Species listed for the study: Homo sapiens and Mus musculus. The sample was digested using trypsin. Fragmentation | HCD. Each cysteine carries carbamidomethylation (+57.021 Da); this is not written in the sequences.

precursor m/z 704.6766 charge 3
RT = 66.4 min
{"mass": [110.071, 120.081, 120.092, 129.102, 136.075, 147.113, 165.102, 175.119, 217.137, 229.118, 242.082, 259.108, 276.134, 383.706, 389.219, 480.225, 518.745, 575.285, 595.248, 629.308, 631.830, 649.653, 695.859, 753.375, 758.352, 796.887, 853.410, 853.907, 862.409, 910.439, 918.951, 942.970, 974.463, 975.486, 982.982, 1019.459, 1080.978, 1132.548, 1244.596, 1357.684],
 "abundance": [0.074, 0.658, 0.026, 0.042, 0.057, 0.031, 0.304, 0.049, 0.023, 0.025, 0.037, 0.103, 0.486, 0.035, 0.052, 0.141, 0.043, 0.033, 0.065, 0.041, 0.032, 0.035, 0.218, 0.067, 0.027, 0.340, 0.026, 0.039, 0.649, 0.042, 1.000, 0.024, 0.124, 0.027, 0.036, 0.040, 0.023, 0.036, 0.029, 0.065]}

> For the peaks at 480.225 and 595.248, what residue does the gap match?
Gap of 115.023 observed, consistent with residue mass 115.027 for aspartate (D).

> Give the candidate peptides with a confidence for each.
FQIMSDQIIGRIDDMSSR
Confidence: 99%
Runners-up: none close

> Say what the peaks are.
918.951 [y16(2+)]; 120.081 [imm. F]; 862.409 [y15(2+)]; 276.134 [b2]; 796.887 [y14(2+)]; 695.859 [y12(2+)]; 480.225 [y4]; 974.463 [y17-17(2+)]; 259.108 [b2-17]; 753.375 [y13(2+)]; 595.248 [y5]; 389.219 [b3]; 175.119 [y1]; 518.745 [y9(2+)]; 910.439 [y16-17(2+)]; 1019.459 [y9-17]; 853.907 [y15-18(2+) 13C]; 1132.548 [y10-17]; 982.982 [y17(2+)]; 575.285 [y10(2+)]; 631.830 [y11(2+)]; 853.410 [y15-18(2+)]; 229.118 [ID internal]

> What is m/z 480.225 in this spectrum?
The ion y4 accounts for m/z 480.225: the last 4 residues (MSSR), charge 1+.

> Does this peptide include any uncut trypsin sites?
Missed cleavages: 1; C-terminal to R11.

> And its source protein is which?
Heat shock factor-binding protein 1 (Hsbp1, Q9CQZ1, Mus musculus), residues 27 to 44.